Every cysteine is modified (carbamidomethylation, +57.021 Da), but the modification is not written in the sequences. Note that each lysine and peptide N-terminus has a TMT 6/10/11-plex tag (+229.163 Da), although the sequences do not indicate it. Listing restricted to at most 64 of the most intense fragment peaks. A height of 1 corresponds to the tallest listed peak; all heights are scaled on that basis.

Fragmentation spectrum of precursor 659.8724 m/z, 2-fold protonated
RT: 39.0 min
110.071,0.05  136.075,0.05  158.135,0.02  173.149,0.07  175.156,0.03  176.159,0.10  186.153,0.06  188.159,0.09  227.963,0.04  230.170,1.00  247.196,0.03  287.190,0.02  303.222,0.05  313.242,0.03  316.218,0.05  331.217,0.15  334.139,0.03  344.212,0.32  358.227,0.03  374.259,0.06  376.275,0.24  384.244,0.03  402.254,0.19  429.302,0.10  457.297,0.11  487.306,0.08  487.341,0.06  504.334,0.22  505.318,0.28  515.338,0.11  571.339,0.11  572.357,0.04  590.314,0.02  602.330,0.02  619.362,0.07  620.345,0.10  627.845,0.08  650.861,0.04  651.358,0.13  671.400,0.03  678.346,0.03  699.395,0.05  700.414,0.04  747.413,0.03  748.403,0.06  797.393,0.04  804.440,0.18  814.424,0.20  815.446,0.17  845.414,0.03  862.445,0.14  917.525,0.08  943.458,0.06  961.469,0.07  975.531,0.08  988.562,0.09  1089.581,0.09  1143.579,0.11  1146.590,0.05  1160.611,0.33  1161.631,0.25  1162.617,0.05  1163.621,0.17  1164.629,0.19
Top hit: NLNQDEK (0.99)
Formula: C50[13C]8H97N13[15N]2O19
Calculated monoisotopic mass: 1317.7294 Da
Error: +0.6 ppm
Matched intensity: 47%
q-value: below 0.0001
Order not shown by the fragments: none
Ions assigned:
376.275 → y1 +K
505.318 → y2 +E
620.345 → y3 +D
748.403 → y4 +Q
862.445 → y5 +N
975.531 → y6 +L
344.212 → b1 +N
457.297 → b2 +L
571.339 → b3 +N
699.395 → b4 +Q
814.424 → b5 +D
943.458 → b6 +E
487.306 → y2-H2O
602.330 → y3-H2O
845.414 → y5-NH3
797.393 → b5-NH3
316.218 → a1
429.302 → a2
671.400 → a4
650.861 → p-H2O^2
651.358 → p-NH3^2
230.170 → tag ion

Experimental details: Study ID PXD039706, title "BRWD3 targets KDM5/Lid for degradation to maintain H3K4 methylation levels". Species sampled: Drosophila melanogaster. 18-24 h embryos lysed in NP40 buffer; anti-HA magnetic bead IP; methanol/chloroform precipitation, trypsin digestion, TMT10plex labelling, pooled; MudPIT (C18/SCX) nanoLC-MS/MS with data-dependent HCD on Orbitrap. Sample conditions: material: embryos; time: 18-24 h after egg laying; extract: anti-HA immunoprecipitation; mixed conditions: BRWD3-HA IP and Oregon-R control IP, 3 replicates each. Protease used: trypsin. Tandem mass spectra were obtained on Orbitrap Fusion by means of HCD fragmentation.